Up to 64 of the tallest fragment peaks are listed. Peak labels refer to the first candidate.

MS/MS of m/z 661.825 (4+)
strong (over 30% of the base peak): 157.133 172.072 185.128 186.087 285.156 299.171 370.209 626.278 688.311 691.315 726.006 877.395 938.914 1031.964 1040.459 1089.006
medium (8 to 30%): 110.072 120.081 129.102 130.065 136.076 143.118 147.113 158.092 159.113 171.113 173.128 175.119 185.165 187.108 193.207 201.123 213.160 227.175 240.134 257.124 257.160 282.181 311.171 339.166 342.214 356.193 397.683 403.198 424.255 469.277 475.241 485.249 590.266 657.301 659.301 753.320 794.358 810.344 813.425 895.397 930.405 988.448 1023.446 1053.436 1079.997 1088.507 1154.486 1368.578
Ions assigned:
y1 +R	175.119
y3 +YF	485.249
y5 +GD	657.301
y6 +H	794.358
y6^2	397.683
y9 +SGD	1053.436
y10 +T	1154.486
y12 +DV	1368.578
y13^2 +H	753.320
y14^2 +N	810.344
y16^2 +GI	895.397
y17^2 +S	938.914
y17^3	626.278
y18^2 +V	988.448
y18^3	659.301
y19^2 +S	1031.964
y19^3	688.311
y20^2 +I	1088.507
y20^3	726.006
b2 +LA	185.128
b3 +N	299.171
b4 +A	370.209
b5 +V	469.277
y1-NH3	158.092
y17-NH3^2	930.405
y19-NH3^2	1023.446
y20-NH3^2	1079.997
a2	157.133
a4	342.214
internal-AV-CO	143.118
internal-SV-CO	159.113
internal-AV	171.113
internal-IS-CO	173.128
internal-VI-CO	185.165
internal-AN	186.087
internal-SV	187.108
internal-IS	201.123
internal-VI	213.160
internal-ANA	257.124
internal-NAV	285.156
internal-ANAV	356.193
Imm-H	110.072
Imm-F	120.081
Imm-Y	136.076
y20^2 M+1	1089.006
Possible sequences:
* LANAVISVSGINHDVTSGDHGDYFR (0.99)
Modifications: none; Formula: C114H174N34O39; Theoretical neutral mass: 2643.2677 Da; Backbone bonds with an ion: 17 of 24; Source protein: Carboxypeptidase N catalytic chain (CPN1, P15169); Position in protein: 354-378; Organism: Homo sapiens; Neutral mass: 2643.271 Da

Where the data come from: Organism: Homo sapiens. Recorded for this sample: extract: depleted plasma, basic reversed-phase peptide fraction; fraction: 3. Precursor fragmentation: HCD.